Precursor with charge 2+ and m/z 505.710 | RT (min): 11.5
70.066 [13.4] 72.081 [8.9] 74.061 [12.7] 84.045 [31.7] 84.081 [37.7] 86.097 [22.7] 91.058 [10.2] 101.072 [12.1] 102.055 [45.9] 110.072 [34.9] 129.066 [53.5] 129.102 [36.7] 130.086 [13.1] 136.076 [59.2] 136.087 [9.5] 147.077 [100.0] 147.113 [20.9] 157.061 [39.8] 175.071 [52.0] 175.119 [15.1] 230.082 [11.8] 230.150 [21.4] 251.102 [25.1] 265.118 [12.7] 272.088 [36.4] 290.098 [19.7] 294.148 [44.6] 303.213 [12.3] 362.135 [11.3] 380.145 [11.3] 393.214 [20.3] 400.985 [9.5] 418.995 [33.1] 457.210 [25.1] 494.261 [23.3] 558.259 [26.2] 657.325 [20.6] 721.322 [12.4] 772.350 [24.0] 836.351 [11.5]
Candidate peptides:
#1 SSDYTYM[Oxidation]K 99%
Modifications: oxidation on M7
Elemental formula: C43H63N9O17S
Theoretical neutral mass: 1009.4063 Da
Cleavages seen: 6 of 7
Taxon: Drosophila melanogaster
Neutral mass: 1009.405 Da
Fragment ions:
70.066 [13.4] [unassigned] 72.081 [8.9] [unassigned] 74.061 [12.7] [imm T] 84.045 [31.7] [unassigned] 84.081 [37.7] [imm K-NH3] 86.097 [22.7] [unassigned] 91.058 [10.2] [unassigned] 101.072 [12.1] [unassigned] 102.055 [45.9] [unassigned] 110.072 [34.9] [unassigned] 129.066 [53.5] [unassigned] 129.102 [36.7] [y1-H2O] 130.086 [13.1] [y1-NH3] 136.076 [59.2] [imm Y] 136.087 [9.5] [unassigned] 147.077 [100.0] [a2] 147.113 [20.9] [y1] 157.061 [39.8] [b2-H2O] 175.071 [52.0] [b2] 175.119 [15.1] [unassigned] 230.082 [11.8] [unassigned] 230.150 [21.4] [y2-CH4SO] 251.102 [25.1] [unassigned] 265.118 [12.7] [internal YT] 272.088 [36.4] [b3-H2O] 290.098 [19.7] [b3] 294.148 [44.6] [y2] 303.213 [12.3] [unassigned] 362.135 [11.3] [internal DYT-H2O] 380.145 [11.3] [internal DYT] 393.214 [20.3] [y3-CH4SO] 400.985 [9.5] [unassigned] 418.995 [33.1] [unassigned] 457.210 [25.1] [y3] 494.261 [23.3] [y4-CH4SO] 558.259 [26.2] [y4] 657.325 [20.6] [y5-CH4SO] 721.322 [12.4] [y5] 772.350 [24.0] [y6-CH4SO] 836.351 [11.5] [y6]

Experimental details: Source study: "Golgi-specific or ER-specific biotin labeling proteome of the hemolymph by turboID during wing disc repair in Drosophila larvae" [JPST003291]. Species: Drosophila melanogaster. Recorded for this sample: material: larval hemolymph; genotype: fat body Mgat2-V5-TurboID (Golgi-targeted); treatment: wing disc ablation. Protein digestion was performed with trypsin. Acquisition: HCD on Q Exactive.